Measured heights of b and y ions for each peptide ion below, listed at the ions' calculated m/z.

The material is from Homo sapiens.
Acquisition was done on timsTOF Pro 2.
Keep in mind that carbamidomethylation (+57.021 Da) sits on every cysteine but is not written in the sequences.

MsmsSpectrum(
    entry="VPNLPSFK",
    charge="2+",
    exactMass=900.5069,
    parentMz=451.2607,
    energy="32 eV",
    peaks=[(294.181, 66, "y2"), (478.266, 100, "y4"), (591.350, 38, "y5"), (608.340, 16, "b6"), (705.393, 68, "y6"), (802.446, 40, "y7")]
)

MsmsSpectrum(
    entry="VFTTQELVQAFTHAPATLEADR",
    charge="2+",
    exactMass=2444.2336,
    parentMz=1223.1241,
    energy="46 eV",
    peaks=[(290.146, 91, "y2"), (704.357, 13, "y6"), (706.341, 100, "b6"), (872.447, 82, "y8"), (943.484, 53, "y9"), (1080.543, 12, "y10"), (1117.589, 28, "b10")]
)

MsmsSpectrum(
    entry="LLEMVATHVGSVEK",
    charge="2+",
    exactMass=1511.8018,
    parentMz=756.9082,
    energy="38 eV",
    peaks=[(227.175, 94, "b2"), (356.218, 100, "b3"), (487.258, 59, "b4"), (519.277, 20, "y5"), (586.327, 44, "b5"), (618.346, 67, "y6"), (755.405, 75, "y7"), (758.412, 95, "b7"), (856.452, 33, "y8"), (895.471, 48, "b8"), (927.489, 53, "y9"), (994.539, 24, "b9"), (1026.558, 53, "y10"), (1157.598, 37, "y11"), (1286.641, 47, "y12")]
)

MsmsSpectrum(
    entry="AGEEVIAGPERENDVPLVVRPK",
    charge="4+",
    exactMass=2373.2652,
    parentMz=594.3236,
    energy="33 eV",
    peaks=[(258.108, 57, "b3"), (404.774, 10, "y7++"), (454.308, 83, "y8++"), (486.219, 57, "b5"), (499.335, 34, "y4"), (598.404, 42, "y5"), (599.304, 18, "b6"), (670.341, 10, "b7"), (711.488, 61, "y6"), (808.540, 100, "y7"), (852.973, 52, "y15++"), (888.492, 52, "y16++"), (907.609, 47, "y8"), (945.034, 49, "y17++")]
)

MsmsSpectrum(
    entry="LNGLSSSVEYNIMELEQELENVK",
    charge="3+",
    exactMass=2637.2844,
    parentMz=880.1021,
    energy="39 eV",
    peaks=[(489.267, 67, "y4"), (551.293, 100, "y9++"), (602.351, 26, "y5"), (681.334, 65, "y11++"), (731.393, 66, "y6"), (758.404, 75, "b8"), (859.452, 24, "y7"), (887.447, 24, "b9"), (988.495, 96, "y8"), (990.485, 62, "y16++"), (1077.517, 92, "y18++"), (1101.579, 62, "y9"), (1164.553, 92, "b11"), (1230.621, 39, "y10"), (1277.637, 25, "b12"), (1361.662, 21, "y11")]
)

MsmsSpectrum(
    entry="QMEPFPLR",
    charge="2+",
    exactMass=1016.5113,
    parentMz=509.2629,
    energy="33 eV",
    peaks=[(260.106, 60, "b2"), (385.256, 77, "y3"), (532.324, 100, "y4"), (629.377, 49, "y5"), (758.420, 74, "y6"), (889.460, 59, "y7")]
)

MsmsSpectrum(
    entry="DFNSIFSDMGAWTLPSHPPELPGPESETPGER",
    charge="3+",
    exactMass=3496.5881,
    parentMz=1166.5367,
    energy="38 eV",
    peaks=[(458.236, 27, "y4"), (464.178, 30, "b4"), (577.262, 46, "b5"), (578.267, 86, "y11++"), (634.810, 69, "y12++"), (724.330, 100, "b6"), (796.384, 76, "y15++"), (811.362, 38, "b7"), (926.389, 18, "b8"), (956.955, 66, "y18++"), (1013.497, 54, "y19++"), (1064.021, 81, "y20++"), (1115.499, 51, "b20++"), (1155.528, 25, "y11"), (1157.061, 47, "y21++"), (1185.488, 9, "b11"), (1286.610, 43, "y24++"), (1371.567, 18, "b12"), (1387.640, 42, "y26++"), (1461.174, 27, "y27++"), (1585.699, 8, "b14")]
)

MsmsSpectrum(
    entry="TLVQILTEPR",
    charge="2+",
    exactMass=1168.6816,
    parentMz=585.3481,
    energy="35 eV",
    peaks=[(215.139, 34, "b2"), (272.172, 41, "y2"), (314.207, 27, "b3"), (401.214, 48, "y3"), (442.266, 29, "b4"), (502.262, 59, "y4"), (555.350, 19, "b5"), (615.346, 100, "y5"), (728.430, 62, "y6"), (856.489, 79, "y7"), (955.557, 28, "y8")]
)